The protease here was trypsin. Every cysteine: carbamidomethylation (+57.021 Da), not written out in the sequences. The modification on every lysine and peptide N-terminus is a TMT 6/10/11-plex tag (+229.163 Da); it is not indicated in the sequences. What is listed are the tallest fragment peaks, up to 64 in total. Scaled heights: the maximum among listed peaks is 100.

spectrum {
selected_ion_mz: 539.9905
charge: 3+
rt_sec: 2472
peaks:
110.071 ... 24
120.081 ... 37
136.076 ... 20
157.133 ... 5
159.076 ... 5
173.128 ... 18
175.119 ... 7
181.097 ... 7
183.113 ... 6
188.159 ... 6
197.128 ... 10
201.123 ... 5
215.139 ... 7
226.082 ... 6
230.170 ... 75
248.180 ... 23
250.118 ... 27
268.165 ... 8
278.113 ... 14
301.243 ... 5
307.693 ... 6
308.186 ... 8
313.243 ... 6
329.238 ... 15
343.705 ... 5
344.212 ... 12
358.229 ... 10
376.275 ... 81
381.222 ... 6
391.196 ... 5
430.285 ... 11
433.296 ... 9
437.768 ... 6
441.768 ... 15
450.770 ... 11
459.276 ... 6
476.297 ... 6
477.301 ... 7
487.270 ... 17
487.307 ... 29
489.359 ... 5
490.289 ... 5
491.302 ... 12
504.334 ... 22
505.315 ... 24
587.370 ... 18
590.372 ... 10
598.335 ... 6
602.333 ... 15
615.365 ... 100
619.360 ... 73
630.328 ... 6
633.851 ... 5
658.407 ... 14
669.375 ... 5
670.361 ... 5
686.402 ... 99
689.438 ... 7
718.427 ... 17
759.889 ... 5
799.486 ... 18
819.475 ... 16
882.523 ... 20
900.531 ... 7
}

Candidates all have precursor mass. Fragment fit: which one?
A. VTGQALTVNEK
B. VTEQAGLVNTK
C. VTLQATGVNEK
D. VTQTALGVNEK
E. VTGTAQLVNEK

Answer: A

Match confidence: 99%
Assigned peaks: 376.275 = y_1+, 505.315 = y_2+, 619.360 = y_3+, 718.427 = y_4+, 819.475 = y_5+, 329.238 = b_1+, 430.285 = b_2+, 487.307 = b_3+, 615.365 = b_4+, 686.402 = b_5+, 799.486 = b_6+, 900.531 = b_7+, 602.333 = y_3-NH3+, 598.335 = b_4-NH3+, 669.375 = b_5-NH3+, 882.523 = b_7-H2O+, 301.243 = a_1+, 587.370 = a_4+, 658.407 = a_5+, 159.076 = internal-TG, 173.128 = internal-TV-CO, 183.113 = internal-TV-H2O, 197.128 = internal-LT-H2O, 201.123 = internal-TV, 215.139 = internal-LT, 230.170 = intact tag